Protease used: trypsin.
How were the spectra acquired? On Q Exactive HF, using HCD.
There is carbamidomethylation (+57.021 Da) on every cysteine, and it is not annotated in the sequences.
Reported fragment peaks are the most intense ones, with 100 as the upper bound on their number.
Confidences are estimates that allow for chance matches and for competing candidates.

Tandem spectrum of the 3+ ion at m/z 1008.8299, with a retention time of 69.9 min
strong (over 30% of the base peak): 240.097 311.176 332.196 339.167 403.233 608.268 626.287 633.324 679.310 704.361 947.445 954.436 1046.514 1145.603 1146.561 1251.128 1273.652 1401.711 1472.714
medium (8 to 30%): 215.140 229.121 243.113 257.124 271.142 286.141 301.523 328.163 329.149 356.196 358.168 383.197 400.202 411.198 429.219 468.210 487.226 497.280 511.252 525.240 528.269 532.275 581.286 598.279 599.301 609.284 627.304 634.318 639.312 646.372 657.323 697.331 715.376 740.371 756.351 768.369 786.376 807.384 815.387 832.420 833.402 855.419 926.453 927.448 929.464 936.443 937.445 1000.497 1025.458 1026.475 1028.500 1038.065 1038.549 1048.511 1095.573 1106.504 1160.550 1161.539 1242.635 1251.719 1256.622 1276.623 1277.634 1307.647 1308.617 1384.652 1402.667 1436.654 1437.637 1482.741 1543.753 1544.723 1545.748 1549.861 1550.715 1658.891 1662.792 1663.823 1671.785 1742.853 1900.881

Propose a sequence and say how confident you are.
(-17.03)-QQVEGTAQEAVSAAGAAAQQVVDQATEAGQK
Conf.: secure
Other contenders: none found

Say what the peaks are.
229.121 -> VE internal, 240.097 -> b2+, 257.124 -> QQ internal, 271.142 -> AAQ internal, 286.141 -> VEG internal, 311.176 -> a3+, 328.163 -> AQQ internal, 329.149 -> AQE internal, 332.196 -> y3+, 339.167 -> b3+, 356.196 -> QQV internal, 403.233 -> y4+, 468.210 -> b4+, 525.240 -> b5+, 532.275 -> y5+, 608.268 -> b6-H2O+, 626.287 -> b6+, 633.324 -> y6+, 679.310 -> b7-H2O+, 704.361 -> y7+, 815.387 -> y8-NH3+, 832.420 -> y8+, 947.445 -> y9+, 1000.497 -> y21++, 1025.458 -> b10+, 1028.500 -> y10-H2O+, 1046.514 -> y10+, 1106.504 -> b11-H2O+, 1256.622 -> y12-NH3+, 1273.652 -> y12+, 1384.652 -> y13-NH3+, 1401.711 -> y13+, 1472.714 -> y14+, 1543.753 -> y15+, 1742.853 -> y18+

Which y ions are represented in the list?
y3, y4, y5, y6, y7, y8, y9, y10, y12, y13, y14, y15, y18 and y21.

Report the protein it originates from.
Adipogenesis regulatory factor (ADIRF, Q15847), residues 11 to 41.

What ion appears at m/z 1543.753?
The identity of the m/z 1543.753 peak is y15+: the last 15 residues (AAQQVVDQATEAGQK), charge 1+.

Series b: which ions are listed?
b2, b3, b4, b5, b6 and b10.